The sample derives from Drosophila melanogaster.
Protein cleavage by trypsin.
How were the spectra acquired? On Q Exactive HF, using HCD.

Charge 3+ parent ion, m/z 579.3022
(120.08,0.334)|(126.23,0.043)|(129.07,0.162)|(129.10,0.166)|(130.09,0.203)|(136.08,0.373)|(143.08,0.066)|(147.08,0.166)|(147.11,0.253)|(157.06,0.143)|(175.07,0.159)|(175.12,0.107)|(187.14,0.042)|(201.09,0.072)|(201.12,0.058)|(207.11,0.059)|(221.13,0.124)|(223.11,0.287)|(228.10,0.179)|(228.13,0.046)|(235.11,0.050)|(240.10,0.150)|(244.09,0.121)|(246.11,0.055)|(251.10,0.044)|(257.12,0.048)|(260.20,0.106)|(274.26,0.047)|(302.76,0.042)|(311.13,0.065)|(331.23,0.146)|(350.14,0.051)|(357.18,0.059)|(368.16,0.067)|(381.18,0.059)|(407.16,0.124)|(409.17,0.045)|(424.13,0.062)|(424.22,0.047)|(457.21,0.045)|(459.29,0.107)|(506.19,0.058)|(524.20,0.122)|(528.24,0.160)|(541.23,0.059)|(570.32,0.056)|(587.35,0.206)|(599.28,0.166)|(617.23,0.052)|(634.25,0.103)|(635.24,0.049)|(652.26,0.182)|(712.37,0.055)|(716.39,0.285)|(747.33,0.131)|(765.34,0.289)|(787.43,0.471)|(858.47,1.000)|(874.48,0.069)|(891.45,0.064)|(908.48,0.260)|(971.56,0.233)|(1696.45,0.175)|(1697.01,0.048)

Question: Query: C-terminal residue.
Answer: K, lysine.

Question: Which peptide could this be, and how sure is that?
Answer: SSAYDQLIAAEQQAIK 99%

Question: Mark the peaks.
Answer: 858.47 y(8)+, 787.43 y(7)+, 136.08 imm Y, 765.34 b(7)+, 716.39 y(6)+, 147.11 y(1)+, 971.56 y(9)+, 587.35 y(5)+, 130.09 y(1)-NH3+, 652.26 b(6)+, 228.10 b(3)-H2O+, 129.10 y(1)-H2O+, 147.08 a(2)+, 175.07 b(2)+, 331.23 y(3)+, 157.06 b(2)-H2O+, 747.33 b(7)-H2O+, 407.16 YDQ internal, 524.20 b(5)+, 244.09 DQ internal, 459.29 y(4)+, 260.20 y(2)+, 634.25 b(6)-H2O+, 201.09 AE internal, 143.08 AA internal, 357.18 DQL internal, 381.18 a(4)+, 207.11 AY-CO internal, 506.19 b(5)-H2O+, 570.32 y(5)-NH3+, 246.11 b(3)+, 350.14 AYD internal, 235.11 AY internal, 257.12 QQ internal, 457.21 AEQQ internal, 409.17 b(4)+